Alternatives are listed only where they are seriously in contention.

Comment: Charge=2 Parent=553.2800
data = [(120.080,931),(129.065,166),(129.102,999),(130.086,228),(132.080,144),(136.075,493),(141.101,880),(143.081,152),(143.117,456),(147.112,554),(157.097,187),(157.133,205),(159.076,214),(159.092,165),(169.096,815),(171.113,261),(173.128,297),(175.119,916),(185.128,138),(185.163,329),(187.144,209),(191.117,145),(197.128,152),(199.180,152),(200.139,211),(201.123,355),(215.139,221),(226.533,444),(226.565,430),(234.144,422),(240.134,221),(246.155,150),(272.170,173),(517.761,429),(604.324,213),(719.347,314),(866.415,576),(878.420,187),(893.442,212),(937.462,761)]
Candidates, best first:
1) APAFDQLESK | 99%
Mods: none
Chemical formula: C49H76N12O17
Calculated monoisotopic mass: 1104.5451 Da
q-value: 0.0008
Order not shown by the fragments: Q6-E8
Annotated peaks:
129.102,y1-H2O
120.080,Imm-F
141.101,a2
169.096,b2
937.462,y8
866.415,y7
147.112,y1
517.761,y9++
234.144,y2
719.347,y6
130.086,y1-NH3
240.134,b3
604.324,y5

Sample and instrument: Conditions of this sample: material: tomb wall material. Digested with trypsin. The mass spectrometer used for acquisition was Orbitrap Exploris 480.